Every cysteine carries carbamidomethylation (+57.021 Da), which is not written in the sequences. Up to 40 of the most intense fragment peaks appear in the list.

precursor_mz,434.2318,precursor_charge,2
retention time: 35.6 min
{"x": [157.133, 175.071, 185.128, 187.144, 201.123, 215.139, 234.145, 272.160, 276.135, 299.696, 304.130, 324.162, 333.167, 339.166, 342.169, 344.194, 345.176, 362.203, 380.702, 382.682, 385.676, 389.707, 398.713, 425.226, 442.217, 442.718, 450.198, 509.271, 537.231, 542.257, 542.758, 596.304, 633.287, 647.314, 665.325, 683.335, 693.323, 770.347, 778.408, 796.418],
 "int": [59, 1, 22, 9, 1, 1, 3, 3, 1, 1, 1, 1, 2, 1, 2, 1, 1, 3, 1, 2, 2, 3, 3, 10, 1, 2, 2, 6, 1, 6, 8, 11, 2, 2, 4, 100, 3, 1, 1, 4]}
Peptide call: ALSSFQSK
Estimated confidence: 99%
Other candidates: none
Molecular formula: C38H62N10O13
Calculated monoisotopic mass: 866.4498 Da
Intensity explained: 84%
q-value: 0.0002
Taxon: Schizosaccharomyces pombe
Neutral mass: 866.449 Da
Ions assigned:
- y6, 683.335
- a2, 157.133
- b2, 185.128
- y5, 596.304
- precursor-H2O²⁺, 425.226
- y4, 509.271
- y6-H2O, 665.325
- y7, 796.418
- y2, 234.145
- y7²⁺, 398.713
- y3, 362.203
- b3, 272.160
- y7-H2O²⁺, 389.707
- int(SSFQ), 450.198
- y6-H2O²⁺, 333.167
- y6²⁺, 342.169
- y3-NH3, 345.176
- y3-H2O, 344.194
- int(LS), 201.123
- y7-H2O, 778.408
- int(FQ), 276.135
- int(SS), 175.071

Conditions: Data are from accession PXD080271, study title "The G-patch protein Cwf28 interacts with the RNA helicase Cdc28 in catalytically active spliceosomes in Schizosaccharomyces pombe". Taxon: Schizosaccharomyces pombe. Sample conditions: strain: h- cwf28-TAP::KanMX4; genotype: Cwf28 C-terminally TAP-tagged; material: tandem affinity purification eluate from cells; treatment: bait: Cwf28-TAP; medium: YE + 5S, 32 °C; extract: tandem affinity purification, tryptic digest. The digest was prepared with trypsin. MS instrument: LTQ Orbitrap Elite | fragmentation: HCD.